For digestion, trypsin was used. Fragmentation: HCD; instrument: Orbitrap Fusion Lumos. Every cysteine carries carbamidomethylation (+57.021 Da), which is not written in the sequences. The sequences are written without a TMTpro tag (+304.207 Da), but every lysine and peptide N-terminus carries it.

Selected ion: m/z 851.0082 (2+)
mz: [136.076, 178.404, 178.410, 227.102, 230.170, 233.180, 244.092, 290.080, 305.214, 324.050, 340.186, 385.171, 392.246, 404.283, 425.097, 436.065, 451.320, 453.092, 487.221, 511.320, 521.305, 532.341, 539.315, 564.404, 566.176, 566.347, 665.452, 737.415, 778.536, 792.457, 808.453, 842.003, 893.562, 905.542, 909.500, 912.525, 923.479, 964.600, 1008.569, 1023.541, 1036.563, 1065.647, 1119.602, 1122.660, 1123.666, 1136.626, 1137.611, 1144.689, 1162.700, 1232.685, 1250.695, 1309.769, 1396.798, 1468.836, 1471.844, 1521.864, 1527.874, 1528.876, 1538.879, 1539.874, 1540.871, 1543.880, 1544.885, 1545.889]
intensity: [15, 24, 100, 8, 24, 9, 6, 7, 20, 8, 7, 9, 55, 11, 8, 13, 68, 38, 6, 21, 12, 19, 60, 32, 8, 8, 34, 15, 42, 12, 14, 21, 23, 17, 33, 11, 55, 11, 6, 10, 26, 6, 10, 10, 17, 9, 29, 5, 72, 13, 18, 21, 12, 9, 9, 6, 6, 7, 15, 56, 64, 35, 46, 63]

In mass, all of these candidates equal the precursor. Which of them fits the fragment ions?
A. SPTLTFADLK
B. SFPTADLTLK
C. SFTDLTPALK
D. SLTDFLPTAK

B fits best. The number of matched b and y ions is 6 for A, 17 for B, 8 for C and 4 for D.

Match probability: 99%
Annotated peaks: 451.320 (y1) | 564.404 (y2) | 665.452 (y3) | 778.536 (y4) | 893.562 (y5) | 964.600 (y6) | 1065.647 (y7) | 1162.700 (y8) | 1309.769 (y9) | 392.246 (b1) | 539.315 (b2) | 737.415 (b4) | 808.453 (b5) | 923.479 (b6) | 1036.563 (b7) | 1137.611 (b8) | 1250.695 (b9) | 1144.689 (y8-H2O) | 521.305 (b2-H2O) | 1119.602 (b8-H2O) | 1232.685 (b9-H2O) | 511.320 (a2) | 1008.569 (a7) | 842.003 (precursor-H2O++) | 385.171 (PTAD internal) | 305.214 (cleaved tag)